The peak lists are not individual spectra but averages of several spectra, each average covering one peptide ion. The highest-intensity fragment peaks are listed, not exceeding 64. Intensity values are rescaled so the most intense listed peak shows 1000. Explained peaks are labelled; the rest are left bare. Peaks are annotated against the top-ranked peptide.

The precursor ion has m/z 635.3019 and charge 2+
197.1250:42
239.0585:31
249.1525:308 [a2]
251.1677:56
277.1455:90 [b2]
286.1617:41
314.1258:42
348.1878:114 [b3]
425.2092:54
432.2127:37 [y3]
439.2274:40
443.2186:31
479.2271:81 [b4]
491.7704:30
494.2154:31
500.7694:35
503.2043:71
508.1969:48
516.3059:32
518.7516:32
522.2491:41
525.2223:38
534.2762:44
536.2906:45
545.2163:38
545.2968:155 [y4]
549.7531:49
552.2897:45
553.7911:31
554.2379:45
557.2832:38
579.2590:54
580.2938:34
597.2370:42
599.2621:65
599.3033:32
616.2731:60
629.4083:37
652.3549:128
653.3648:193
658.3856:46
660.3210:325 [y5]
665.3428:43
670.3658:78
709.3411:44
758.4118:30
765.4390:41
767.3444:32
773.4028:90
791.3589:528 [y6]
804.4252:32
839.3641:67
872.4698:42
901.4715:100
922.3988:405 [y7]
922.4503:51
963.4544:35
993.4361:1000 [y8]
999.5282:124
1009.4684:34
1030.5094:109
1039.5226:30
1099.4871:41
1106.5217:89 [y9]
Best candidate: YIAMMDLQER - 0.99
Formula: C54H88N14O17S2
Calculated monoisotopic mass: 1268.5893 Da
Intensity explained: 53%
Bond coverage: 7 of 9
Order taken from the database: Q8-R10

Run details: organism=Zea mays. Fragmented using CID.